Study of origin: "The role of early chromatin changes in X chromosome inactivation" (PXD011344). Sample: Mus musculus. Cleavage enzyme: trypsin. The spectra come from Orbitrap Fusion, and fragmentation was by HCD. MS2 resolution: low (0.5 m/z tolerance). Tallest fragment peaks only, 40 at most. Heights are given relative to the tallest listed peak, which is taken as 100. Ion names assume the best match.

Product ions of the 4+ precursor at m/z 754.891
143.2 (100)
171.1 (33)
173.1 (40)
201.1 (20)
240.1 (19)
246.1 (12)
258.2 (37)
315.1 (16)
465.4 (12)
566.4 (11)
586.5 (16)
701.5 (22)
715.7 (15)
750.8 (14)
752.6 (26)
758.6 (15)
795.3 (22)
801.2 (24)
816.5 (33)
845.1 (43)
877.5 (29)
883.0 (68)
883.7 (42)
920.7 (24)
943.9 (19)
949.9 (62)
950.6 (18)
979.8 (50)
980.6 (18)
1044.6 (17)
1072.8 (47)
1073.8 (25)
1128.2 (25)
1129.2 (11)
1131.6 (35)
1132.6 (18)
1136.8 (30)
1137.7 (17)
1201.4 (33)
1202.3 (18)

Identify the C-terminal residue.
Leucine or isoleucine, symbol L/I.

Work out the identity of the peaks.
143.2	a2
883.0	y22 3+
949.9	y24 3+
979.8	y17 2+
1072.8	y18 2+
845.1	y21 3+
258.2	b3
1131.6	y10
816.5	y7
1201.4	y20 2+
171.1	b2
1136.8	y19 2+
920.7	y23 3+
801.2	y20 3+
701.5	y6
240.1	b3-H2O
1132.6	y10 isotope
1044.6	y9
586.5	y5
758.6	b13 2+
715.7	y18 3+
465.4	y8 2+
566.4	y10 2+

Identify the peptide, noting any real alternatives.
{"GISLNMEQWSQLKEQISDIDDAVRKL": "99%"}

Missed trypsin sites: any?
Count: 3. Location: after K13, R24 and K25.

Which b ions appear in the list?
b2, b3 and b13.